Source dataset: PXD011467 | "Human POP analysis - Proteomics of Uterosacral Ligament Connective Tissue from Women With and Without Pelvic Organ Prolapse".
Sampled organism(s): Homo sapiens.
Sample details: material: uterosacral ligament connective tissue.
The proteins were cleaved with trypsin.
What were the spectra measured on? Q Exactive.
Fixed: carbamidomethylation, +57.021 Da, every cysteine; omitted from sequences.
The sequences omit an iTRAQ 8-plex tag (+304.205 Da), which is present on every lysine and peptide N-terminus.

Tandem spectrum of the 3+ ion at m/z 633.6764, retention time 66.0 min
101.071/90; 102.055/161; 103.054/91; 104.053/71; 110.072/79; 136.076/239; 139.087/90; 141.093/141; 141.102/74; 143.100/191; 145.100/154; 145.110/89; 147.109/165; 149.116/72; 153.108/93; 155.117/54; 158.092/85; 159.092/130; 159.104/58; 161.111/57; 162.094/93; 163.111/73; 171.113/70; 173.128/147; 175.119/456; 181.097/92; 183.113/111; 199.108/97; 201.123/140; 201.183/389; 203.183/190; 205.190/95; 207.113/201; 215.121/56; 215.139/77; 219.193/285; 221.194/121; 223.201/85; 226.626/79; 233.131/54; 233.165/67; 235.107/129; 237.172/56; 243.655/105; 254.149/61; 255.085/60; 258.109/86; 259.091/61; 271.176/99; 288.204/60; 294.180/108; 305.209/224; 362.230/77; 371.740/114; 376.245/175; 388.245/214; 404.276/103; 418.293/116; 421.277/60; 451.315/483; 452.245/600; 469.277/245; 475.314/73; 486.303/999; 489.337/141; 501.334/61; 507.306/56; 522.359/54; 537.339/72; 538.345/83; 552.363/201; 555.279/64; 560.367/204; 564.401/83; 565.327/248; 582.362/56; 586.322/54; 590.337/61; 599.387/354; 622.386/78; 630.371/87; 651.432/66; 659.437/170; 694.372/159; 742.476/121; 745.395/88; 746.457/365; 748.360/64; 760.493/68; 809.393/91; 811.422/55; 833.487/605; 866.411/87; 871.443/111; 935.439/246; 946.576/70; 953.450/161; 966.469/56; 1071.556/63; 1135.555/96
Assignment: M[Oxidation]IEN[Deamidated]GSLSFLPTLR, probability 98%
PTMs: oxidation on M1 and deamidation on N4
Chemical formula: C77[13C]7H139N20[15N]O26S
Calculated monoisotopic mass: 1898.0126 Da
Error: -2.8 ppm
Explained intensity: 39%
Bond coverage: 12 of 13
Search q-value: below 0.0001
Observed mass: 1898.007 Da
Fragment matches: 175.119 [y1 +R] | 288.204 [y2 +L] | 486.303 [y4 +PT] | 243.655 [y4 2+] | 599.387 [y5 +L] | 746.457 [y6 +F] | 833.487 [y7 +S] | 946.576 [y8 +L] | 452.245 [b1 +M[Oxidation]] | 565.327 [b2 +I] | 694.372 [b3 +E] | 809.393 [b4 +N[Deamidated]] | 866.411 [b5 +G] | 953.450 [b6 +S] | 158.092 [y1-NH3] | 271.176 [y2-NH3] | 469.277 [y4-NH3] | 582.362 [y5-NH3] | 501.334 [b2-CH4SO] | 935.439 [b6-H2O] | 1135.555 [b8-H2O] | 537.339 [a2] | 102.055 [E immonium] | 104.053 [M immonium]